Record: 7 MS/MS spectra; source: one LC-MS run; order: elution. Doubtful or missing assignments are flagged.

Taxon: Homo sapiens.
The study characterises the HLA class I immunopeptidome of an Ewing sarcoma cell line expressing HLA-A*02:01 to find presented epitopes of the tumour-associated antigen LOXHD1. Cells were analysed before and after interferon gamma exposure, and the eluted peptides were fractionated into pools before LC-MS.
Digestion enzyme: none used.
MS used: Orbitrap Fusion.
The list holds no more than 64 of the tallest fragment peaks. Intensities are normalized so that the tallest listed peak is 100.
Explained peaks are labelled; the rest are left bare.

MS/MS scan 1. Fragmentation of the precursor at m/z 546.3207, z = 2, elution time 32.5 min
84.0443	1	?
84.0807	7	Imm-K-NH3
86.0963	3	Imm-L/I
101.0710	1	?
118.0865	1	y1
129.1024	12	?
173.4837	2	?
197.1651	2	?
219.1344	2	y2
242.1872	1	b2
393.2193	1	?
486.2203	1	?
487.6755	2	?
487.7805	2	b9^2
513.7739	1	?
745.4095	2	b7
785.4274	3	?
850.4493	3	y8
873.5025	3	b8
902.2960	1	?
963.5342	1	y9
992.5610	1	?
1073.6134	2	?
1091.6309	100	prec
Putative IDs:
1) KISDSTLKTV, 90%
Chemical formula: C47H86N12O17
Stretches of unproven order: S3-L7

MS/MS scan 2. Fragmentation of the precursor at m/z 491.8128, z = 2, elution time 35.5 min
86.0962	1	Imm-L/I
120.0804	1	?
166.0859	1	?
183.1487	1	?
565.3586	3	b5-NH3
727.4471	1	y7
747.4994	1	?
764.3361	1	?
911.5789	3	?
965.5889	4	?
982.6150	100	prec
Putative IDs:
1) RVLGRPITA, 60%

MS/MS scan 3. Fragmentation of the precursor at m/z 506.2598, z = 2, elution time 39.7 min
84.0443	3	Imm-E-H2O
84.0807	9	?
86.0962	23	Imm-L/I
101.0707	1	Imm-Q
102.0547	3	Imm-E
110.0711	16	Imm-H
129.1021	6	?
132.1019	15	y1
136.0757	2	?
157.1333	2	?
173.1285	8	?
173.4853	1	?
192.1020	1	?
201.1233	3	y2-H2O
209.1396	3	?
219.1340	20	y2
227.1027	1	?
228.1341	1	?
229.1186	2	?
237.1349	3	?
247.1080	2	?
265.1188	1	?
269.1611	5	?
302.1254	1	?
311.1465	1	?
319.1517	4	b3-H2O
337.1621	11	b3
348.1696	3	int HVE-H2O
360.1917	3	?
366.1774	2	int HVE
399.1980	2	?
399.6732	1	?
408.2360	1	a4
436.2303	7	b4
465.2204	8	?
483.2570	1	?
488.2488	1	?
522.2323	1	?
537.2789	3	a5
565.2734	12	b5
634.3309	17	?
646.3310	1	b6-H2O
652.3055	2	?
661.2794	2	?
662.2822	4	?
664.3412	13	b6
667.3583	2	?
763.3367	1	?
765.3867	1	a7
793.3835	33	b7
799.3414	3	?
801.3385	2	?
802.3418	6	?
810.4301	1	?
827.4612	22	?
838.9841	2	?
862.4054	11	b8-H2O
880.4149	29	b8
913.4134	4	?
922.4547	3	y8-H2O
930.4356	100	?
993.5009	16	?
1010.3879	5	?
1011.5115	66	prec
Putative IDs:
1) AQHVEVESI, 99%
Chemical formula: C43H70N12O16
Stretches of unproven order: A1-H3

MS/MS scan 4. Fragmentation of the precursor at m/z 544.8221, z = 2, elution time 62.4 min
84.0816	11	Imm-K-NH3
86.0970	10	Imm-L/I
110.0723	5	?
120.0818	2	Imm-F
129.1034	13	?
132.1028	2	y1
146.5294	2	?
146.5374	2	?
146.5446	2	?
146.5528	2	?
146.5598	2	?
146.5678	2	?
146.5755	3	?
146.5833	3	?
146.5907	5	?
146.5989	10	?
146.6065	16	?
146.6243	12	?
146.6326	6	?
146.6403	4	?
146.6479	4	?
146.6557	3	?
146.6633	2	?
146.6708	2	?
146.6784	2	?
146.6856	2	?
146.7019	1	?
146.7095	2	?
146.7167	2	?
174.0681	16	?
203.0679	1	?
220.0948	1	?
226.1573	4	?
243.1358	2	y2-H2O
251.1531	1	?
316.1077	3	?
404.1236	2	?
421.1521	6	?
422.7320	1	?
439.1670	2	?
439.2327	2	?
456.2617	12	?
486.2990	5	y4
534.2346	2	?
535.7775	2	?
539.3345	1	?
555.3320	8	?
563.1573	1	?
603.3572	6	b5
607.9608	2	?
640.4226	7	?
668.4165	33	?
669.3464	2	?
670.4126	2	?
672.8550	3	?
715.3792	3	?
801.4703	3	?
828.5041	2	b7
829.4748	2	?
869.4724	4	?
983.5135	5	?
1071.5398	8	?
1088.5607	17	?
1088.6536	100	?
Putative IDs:
1) KLVFDPKEL, 75%

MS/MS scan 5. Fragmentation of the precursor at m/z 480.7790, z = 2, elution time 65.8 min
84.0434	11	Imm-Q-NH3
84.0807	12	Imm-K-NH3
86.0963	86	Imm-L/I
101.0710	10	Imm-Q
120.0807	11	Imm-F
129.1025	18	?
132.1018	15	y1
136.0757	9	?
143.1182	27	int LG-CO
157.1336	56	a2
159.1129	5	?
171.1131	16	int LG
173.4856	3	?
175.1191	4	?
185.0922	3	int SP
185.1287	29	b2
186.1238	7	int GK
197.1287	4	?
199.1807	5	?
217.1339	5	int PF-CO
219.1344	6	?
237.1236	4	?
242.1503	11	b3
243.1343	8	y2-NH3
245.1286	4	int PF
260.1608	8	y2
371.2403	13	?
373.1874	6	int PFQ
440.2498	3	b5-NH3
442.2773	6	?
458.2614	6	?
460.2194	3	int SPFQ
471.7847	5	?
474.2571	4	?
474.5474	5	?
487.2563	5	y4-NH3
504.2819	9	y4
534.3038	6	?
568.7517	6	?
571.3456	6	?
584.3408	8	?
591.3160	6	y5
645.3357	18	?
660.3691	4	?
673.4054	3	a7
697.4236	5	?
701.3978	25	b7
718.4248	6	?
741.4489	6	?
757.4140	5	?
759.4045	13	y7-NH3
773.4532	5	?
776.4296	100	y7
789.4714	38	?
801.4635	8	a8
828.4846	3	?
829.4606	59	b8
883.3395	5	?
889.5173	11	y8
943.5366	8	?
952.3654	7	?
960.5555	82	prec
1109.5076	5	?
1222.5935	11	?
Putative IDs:
1) ALGKSPFQL, 99%
Chemical formula: C45H73N11O12
Stretches of unproven order: P6-F7

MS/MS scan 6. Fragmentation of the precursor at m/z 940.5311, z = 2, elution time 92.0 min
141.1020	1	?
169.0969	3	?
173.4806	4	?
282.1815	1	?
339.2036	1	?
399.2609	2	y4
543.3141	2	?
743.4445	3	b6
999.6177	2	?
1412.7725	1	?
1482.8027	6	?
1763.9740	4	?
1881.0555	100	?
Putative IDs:
1) KLYPQLPAEIAGEAPALV, 60%

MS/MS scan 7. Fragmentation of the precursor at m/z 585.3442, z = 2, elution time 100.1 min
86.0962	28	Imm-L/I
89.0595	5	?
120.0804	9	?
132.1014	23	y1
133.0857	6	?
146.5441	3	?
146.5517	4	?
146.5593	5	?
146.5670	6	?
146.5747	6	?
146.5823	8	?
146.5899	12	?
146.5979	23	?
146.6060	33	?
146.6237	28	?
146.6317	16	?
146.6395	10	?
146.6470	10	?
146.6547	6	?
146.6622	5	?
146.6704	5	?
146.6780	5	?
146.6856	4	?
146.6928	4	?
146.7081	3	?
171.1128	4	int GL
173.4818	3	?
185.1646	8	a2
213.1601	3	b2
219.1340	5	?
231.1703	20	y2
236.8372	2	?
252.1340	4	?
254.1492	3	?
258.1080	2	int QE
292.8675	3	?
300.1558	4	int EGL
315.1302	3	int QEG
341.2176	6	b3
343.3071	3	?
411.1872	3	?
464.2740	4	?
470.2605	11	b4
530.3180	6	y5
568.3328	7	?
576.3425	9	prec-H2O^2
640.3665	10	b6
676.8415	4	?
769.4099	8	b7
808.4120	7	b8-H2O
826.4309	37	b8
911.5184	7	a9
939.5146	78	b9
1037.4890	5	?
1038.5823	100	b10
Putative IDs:
1) VIQEGLEGLVL, 99%
Chemical formula: C53H92N12O17
Stretches of unproven order: V1-I2, G5-L6